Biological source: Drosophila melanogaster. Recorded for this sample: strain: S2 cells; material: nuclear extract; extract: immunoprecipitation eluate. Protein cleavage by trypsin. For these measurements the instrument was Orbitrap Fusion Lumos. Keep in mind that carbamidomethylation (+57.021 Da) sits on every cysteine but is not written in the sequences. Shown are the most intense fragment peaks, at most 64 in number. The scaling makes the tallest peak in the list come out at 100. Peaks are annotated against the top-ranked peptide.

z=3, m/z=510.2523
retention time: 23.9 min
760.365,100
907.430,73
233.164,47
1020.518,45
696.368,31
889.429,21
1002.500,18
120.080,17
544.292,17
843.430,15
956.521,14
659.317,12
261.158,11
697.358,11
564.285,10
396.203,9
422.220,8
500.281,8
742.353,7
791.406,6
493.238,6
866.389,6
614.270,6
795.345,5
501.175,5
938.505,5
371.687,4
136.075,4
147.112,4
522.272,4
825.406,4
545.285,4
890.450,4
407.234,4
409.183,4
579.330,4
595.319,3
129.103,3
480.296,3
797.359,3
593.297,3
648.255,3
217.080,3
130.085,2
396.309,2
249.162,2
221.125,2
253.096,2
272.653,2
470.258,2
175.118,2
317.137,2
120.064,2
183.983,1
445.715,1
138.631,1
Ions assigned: 147.112 y1; 493.238 y4; 564.285 y5; 253.096 b2; 409.183 b4; 522.272 b5; 593.297 b6; 866.389 b9; 129.103 y1-H2O; 130.085 y1-NH3; 500.281 y5-CH4SO
Assignment: DHGVIASDAVAQAM[Oxidation]K, 90%
PTMs: oxidation on M14 | Chemical formula: C63H105N19O23S | Explained intensity: 9% | Cleavages seen: 8 of 14 | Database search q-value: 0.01 | Protein: Protein-L-isoaspartate(D-aspartate) O-methyltransferase (Pcmt, Q27869) | Taxon: Drosophila melanogaster | Precursor neutral mass: 1527.735 Da